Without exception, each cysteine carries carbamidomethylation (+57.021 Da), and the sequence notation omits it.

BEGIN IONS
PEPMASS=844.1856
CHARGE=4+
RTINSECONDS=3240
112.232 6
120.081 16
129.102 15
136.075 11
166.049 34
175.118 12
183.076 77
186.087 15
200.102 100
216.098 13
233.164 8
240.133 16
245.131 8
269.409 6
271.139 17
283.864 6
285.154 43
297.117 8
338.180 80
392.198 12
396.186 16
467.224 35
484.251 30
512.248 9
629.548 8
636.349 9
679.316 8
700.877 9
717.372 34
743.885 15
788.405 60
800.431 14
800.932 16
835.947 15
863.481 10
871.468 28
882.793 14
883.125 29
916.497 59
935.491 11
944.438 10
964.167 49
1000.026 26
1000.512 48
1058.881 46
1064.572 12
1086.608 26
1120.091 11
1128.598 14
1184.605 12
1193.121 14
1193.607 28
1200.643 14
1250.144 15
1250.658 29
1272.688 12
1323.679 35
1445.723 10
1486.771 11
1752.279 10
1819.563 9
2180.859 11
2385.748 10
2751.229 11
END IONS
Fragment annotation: 120.081 F immonium | 136.075 Y immonium | 175.118 y_1 | 183.076 b_2-NH3 | 186.087 internal AN | 200.102 b_2 | 216.098 internal SQ | 245.131 internal ML | 271.139 b_3 | 285.154 internal ANV | 338.180 y_2 | 392.198 internal MLF | 467.224 y_3 | 484.251 b_5 | 636.349 y_11(2+) | 717.372 y_5 | 743.885 y_13(2+) | 788.405 y_6 | 800.431 y_14(2+) | 800.932 y_14(2+) M+1 | 835.947 y_15(2+) | 871.468 y_16(2+) | 882.793 y_23(3+) | 883.125 y_23(3+) M+1 | 916.497 y_7 | 964.167 y_25(3+) | 1000.512 y_18(2+) | 1058.881 y_28(3+) | 1064.572 y_19(2+) | 1086.608 y_9 | 1120.091 y_20-H2O(2+) | 1184.605 y_21-H2O(2+) | 1193.607 y_21(2+) | 1200.643 y_10 | 1250.144 y_22(2+) | 1323.679 y_23(2+) | 1445.723 y_25(2+) | 1486.771 y_13
Possible sequences: {"AQANVMLFLEEKEQ[Deamidated]AALSQANGIKAHLEYR": "moderate", "AQANVMLFLEEKEQAALSQANGIKAHLEYR via the M+1 peak": "very low"}

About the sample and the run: This sample is of Homo sapiens origin. Proteins were subjected to digestion with trypsin. Ions fragmented via HCD.